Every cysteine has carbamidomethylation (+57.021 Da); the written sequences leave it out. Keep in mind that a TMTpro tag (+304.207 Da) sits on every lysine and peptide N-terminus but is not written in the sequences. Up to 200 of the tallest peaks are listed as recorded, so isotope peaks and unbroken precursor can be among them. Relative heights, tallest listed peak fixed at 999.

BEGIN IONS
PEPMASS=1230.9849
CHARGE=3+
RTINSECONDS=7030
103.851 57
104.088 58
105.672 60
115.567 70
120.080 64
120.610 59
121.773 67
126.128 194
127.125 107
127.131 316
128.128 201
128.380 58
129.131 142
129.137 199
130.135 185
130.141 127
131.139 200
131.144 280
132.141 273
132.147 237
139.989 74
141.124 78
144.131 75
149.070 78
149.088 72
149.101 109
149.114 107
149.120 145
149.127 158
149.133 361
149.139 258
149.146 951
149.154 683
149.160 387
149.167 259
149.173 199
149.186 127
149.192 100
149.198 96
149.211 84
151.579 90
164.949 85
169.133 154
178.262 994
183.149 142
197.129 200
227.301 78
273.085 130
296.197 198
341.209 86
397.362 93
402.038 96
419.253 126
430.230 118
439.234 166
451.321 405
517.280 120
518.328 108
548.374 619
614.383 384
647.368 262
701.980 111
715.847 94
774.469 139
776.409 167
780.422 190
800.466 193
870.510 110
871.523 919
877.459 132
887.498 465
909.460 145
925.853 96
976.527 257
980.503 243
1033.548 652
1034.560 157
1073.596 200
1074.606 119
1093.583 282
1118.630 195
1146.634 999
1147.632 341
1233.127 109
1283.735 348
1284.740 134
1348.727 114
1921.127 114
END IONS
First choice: DVQETVGLPVVFECAVSGSEPISVSWYK (90%)
Mods: only the fixed ones
Elemental formula: C155[13C]14H262N34[15N]4O51S
Monoisotopic mass: 3689.9148 Da
Intensity explained: 42%
Backbone bonds with an ion: 12 of 27
Source protein: Titin (Ttn, A2ASS6)
Protein positions: 8953-8980
Taxon: Mus musculus
Residues the ladder does not order: D1-Q3, P9-E20, P21-I22, S23-V24
Identified fragments: 120.080 (immonium F), 126.128 (reporter ion), 127.125 (reporter ion), 127.131 (reporter ion), 128.128 (reporter ion), 129.131 (reporter ion), 129.137 (reporter ion), 130.135 (reporter ion), 130.141 (reporter ion), 131.139 (reporter ion), 131.144 (reporter ion), 132.141 (reporter ion), 132.147 (reporter ion), 296.197 (internal-PVV), 451.321 (y1), 614.383 (y2), 647.368 (b3), 776.409 (b4), 800.466 (y3), 877.459 (b5), 887.498 (y4), 976.527 (b6), 1033.548 (b7), 1034.560 (b7 iso1), 1073.596 (y6), 1074.606 (y6 iso1), 1146.634 (b8), 1147.632 (b8 iso1), 1283.735 (y8), 1284.740 (y8 iso1)
Probably mixed in: NVFDEAILAALEPPEPK/2 at m/z 1231.20, with 518.328 (b2), 548.374 (y2), 774.469 (y4), 780.422 (b4), 871.523 (y5), 909.460 (b5), 980.503 (b6), 1093.583 (b7)

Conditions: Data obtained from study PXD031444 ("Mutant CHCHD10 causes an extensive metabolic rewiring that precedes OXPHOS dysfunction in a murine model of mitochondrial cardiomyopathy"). Organism: Mus musculus. The sample: material: heart. Enzyme used for proteolysis: trypsin. Tandem mass spectra were obtained on Orbitrap Fusion Lumos by means of HCD fragmentation.